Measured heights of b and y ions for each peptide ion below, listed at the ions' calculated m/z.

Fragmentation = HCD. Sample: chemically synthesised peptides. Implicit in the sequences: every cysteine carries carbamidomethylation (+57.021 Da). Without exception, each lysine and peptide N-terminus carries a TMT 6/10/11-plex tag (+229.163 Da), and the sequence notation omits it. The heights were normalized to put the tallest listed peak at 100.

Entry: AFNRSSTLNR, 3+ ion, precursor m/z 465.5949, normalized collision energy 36
175.119 100 y1
289.162 10 y2
301.207 24 b1
359.714 16 b4²⁺
402.246 15 y3
446.746 4 b6²⁺
448.276 24 b2
474.254 6 y8²⁺
497.269 24 b7²⁺
503.294 25 y4
547.789 9 y9²⁺
553.811 15 b8²⁺
562.319 21 b3
590.326 26 y5
610.833 32 b9²⁺
677.358 32 y6

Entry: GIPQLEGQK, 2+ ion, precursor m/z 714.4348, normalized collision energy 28
287.192 24 b1
376.276 12 y1
400.276 100 b2
504.334 3 y2
514.801 12 y7²⁺
561.356 17 y3
571.343 2 y8²⁺
625.387 4 b4
690.398 6 y4
738.471 3 b5
803.482 4 y5
867.514 4 b6
1028.594 23 y7
1052.594 1 b8

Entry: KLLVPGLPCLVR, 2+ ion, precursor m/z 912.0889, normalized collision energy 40
175.119 52 y1
274.187 4 y2
387.271 6 y3
533.873 34 b6²⁺
587.428 68 b1
590.415 19 b7²⁺
644.355 20 y5
700.512 48 b2
757.439 14 y6
813.596 73 b3
814.460 6 y7
911.513 100 y8
912.665 33 b4
1010.582 16 y9
1066.739 14 b6
1123.666 21 y10
1179.823 16 b7
1236.750 31 y11

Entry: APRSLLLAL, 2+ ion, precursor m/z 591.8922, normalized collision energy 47
132.102 52 y1
203.139 40 y2
301.207 100 b1
316.223 1 y3
321.200 58 b4²⁺
377.742 52 b5²⁺
398.260 5 b2
434.284 60 b6²⁺
490.826 22 b7²⁺
526.345 7 b8²⁺
554.361 7 b3
641.393 7 b4
754.477 16 b5
867.561 19 b6
882.577 14 y8
980.645 4 b7

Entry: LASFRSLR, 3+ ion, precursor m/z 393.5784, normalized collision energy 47
175.119 94 y1
266.172 2 y4²⁺
288.203 15 y2
339.706 2 y5²⁺
343.254 100 b1
375.235 37 y3
383.222 3 y6²⁺
402.750 8 b5²⁺
414.291 65 b2
418.741 5 y7²⁺
501.323 24 b3
648.392 2 b4

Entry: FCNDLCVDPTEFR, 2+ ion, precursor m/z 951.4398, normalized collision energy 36
175.119 13 y1
322.187 17 y2
377.239 9 b1
451.230 2 y3
537.269 5 b2
649.330 100 y5
651.312 4 b3
764.357 2 y6
766.339 28 b4
879.423 8 b5
1023.456 2 y8
1039.454 9 b6
1136.541 6 y9
1138.522 4 b7
1253.549 28 b8
1525.641 2 y12

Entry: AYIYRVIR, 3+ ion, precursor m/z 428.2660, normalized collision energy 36
175.119 61 y1
272.190 2 y4²⁺
288.203 14 y2
301.207 45 b1
353.722 5 y5²⁺
387.271 32 y3
410.264 4 y6²⁺
448.763 43 b5²⁺
464.271 100 b2
491.795 16 y7²⁺
498.297 12 b6²⁺
543.373 1 y4
554.839 8 b7²⁺
577.355 44 b3
706.436 3 y5
740.418 8 b4
819.520 1 y6
982.583 2 y7

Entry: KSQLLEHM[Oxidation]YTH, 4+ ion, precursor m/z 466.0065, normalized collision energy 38
156.077 87 y1
257.124 18 y2
294.218 4 b1²⁺
337.734 9 b2²⁺
352.645 4 y5²⁺
401.763 100 b3²⁺
420.188 11 y3
432.268 27 b7³⁺
458.305 89 b4²⁺
481.279 5 b8³⁺
514.847 55 b5²⁺
567.223 4 y4
569.316 2 b10³⁺
579.368 95 b6²⁺
587.428 1 b1
647.898 8 b7²⁺
704.282 1 y5
802.519 1 b3
915.603 2 b4
1157.729 2 b6